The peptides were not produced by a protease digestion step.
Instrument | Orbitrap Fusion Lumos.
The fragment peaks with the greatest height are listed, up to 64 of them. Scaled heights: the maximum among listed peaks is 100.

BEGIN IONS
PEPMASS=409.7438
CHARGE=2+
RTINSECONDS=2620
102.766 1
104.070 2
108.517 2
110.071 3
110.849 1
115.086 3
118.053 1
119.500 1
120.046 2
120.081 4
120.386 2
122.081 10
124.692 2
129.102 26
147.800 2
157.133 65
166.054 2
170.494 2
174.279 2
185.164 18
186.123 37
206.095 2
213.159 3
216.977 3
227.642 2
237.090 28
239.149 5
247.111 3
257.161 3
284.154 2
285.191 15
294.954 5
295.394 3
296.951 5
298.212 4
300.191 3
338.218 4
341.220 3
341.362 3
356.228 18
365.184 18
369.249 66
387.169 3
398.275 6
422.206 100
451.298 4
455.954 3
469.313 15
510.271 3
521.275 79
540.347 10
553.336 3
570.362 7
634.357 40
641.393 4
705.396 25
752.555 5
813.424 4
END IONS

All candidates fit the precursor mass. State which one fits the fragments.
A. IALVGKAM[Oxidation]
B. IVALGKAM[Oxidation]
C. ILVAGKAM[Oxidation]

IALVGKAM[Oxidation], choice A.

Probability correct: 0.99
Identified fragments: a(2) (157.133), y(1) (166.054), internal LV-CO (185.164), internal GK (186.123), internal LV (213.159), y(2) (237.090), internal GKA (257.161), internal VGK (285.191), b(3) (298.212), internal ALVG (341.220), internal VGKA (356.228), y(3) (365.184), internal LVGK (398.275), y(4) (422.206), y(5) (521.275), y(6)-CH4SO (570.362), y(6) (634.357), y(7)-CH4SO (641.393), y(7) (705.396)